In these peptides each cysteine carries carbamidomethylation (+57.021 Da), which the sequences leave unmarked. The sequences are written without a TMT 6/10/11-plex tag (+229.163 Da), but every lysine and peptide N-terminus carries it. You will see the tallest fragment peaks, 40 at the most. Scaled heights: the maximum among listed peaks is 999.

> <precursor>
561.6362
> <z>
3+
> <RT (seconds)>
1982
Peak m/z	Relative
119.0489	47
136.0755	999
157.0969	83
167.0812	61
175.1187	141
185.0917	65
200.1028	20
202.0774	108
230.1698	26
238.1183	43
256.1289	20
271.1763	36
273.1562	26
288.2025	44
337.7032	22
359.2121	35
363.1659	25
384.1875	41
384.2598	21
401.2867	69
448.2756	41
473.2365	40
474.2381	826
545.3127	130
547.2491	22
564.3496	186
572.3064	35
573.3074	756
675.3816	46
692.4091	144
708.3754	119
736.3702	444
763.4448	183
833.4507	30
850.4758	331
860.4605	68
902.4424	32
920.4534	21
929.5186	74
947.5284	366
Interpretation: EDVYPSAQYLIR
Probability: 99%
Modifications: only the fixed ones | Formula: C74[13C]4H120N17[15N]O23 | Calculated monoisotopic mass: 1681.8878 Da | Mass error: -0.6 ppm | Backbone bonds with an ion: 11 of 11 | Protein match: tRNA (Adenosine(37)-N6)-threonylcarbamoyltransferase complex dimerization subunit type 1 TsaB (tsaB, A0A411DS37) | Location: 180-191 | Neutral mass: 1681.887 Da
Annotated peaks:
175.1187: y1
288.2025: y2
401.2867: y3
564.3496: y4
692.4091: y5
763.4448: y6
850.4758: y7
947.5284: y8
359.2121: b1
474.2381: b2
573.3074: b3
736.3702: b4
920.4534: b6
271.1763: y2-NH3
384.2598: y3-NH3
675.3816: y5-NH3
833.4507: y7-NH3
929.5186: y8-H2O
902.4424: b6-H2O
545.3127: a3
708.3754: a4
157.0969: int PS-CO
167.0812: int PS-H2O
185.0917: int PS
200.1028: int AQ
238.1183: int PSA-H2O
256.1289: int PSA
363.1659: int AQY
384.1875: int PSAQ
547.2491: int PSAQY
136.0755: imm. Y
230.1698: tag ion

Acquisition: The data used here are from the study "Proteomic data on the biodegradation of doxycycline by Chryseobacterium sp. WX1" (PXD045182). Source species: Chryseobacterium sp. P567. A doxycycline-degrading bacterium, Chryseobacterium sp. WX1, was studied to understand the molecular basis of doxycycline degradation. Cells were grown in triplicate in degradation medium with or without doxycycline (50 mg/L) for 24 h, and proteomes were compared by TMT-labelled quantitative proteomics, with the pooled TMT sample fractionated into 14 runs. Sample details: strain: WX1; material: cells; time: 24 h; medium: doxycycline degradation medium. The peptides result from digestion with trypsin. How were the spectra acquired? On Orbitrap Exploris 480, using HCD.